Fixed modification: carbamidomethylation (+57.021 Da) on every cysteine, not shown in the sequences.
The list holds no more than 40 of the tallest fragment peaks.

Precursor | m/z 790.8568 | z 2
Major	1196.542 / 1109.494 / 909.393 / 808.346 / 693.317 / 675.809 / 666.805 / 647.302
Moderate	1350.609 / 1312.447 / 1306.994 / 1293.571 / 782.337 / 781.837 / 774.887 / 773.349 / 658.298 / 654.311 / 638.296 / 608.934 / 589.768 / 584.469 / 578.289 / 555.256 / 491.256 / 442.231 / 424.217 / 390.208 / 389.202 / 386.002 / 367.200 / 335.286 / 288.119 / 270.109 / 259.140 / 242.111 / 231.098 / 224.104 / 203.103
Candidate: TEGPSK(lac)TDDSTSGAR (75%)
Precursor neutral mass: 1579.699 Da
Assignments:
203.10,a2
231.10,b2
270.11,b3-18
288.12,b3
389.20,internal SK(lac)T
390.21,y4
442.23,internal GPSK(lac)
491.26,y5
555.26,y10^2
578.29,y6
589.77,y11-18^2
638.30,y12-18^2
647.30,y12^2
654.31,b6-18
666.81,y13-18^2
675.81,y13^2
693.32,y7
781.84,p-18^2
782.34,p-17^2
808.35,y8
909.39,y9
1109.49,y10
1196.54,y11
1293.57,y12
1350.61,y13

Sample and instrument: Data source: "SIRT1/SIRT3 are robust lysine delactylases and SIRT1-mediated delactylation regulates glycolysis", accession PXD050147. Sample: Homo sapiens. Experimental condition: strain: HepG2; material: cells; health: hepatoblastoma; genotype: SIRT1 knockout; extract: lysine lactylation peptide enrichment (pan anti-Kla). The peptides result from digestion with trypsin. Instrument used: Q Exactive HF. Fragmentation used: HCD.